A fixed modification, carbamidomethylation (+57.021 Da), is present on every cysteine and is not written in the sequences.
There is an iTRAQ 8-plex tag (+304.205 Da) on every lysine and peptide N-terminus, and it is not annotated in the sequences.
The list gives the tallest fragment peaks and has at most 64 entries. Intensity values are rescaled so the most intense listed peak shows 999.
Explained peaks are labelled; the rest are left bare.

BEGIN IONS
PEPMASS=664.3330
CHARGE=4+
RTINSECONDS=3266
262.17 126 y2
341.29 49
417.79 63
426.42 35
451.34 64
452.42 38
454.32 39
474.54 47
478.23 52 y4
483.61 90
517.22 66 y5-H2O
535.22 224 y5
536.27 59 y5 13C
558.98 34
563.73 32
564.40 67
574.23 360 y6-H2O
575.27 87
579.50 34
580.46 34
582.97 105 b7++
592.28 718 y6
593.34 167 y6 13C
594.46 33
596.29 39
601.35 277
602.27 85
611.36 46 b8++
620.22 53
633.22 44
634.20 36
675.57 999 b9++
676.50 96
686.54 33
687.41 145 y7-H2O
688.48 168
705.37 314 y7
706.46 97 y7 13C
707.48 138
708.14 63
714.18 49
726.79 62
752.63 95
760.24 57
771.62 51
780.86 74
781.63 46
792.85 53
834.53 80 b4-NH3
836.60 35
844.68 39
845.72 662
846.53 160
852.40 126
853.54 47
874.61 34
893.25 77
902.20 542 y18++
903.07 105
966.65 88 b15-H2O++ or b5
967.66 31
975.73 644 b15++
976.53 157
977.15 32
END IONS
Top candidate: YLNRDPTGQP[+15.9949]GGELMLGGTDSR (prob. 0.60); alternatively YLNRDPTGQPGGELM[+15.9949]LGGTDSR (prob. 0.40)
Localization is not certain.

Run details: The sample derives from Rattus rattus. Sample conditions: material: INS-1E insulinoma cells; strain: INS-1E. Proteolytic enzyme: trypsin. These are CID spectra acquired on LTQ Orbitrap Velos. Fragment tolerance: 0.5 m/z.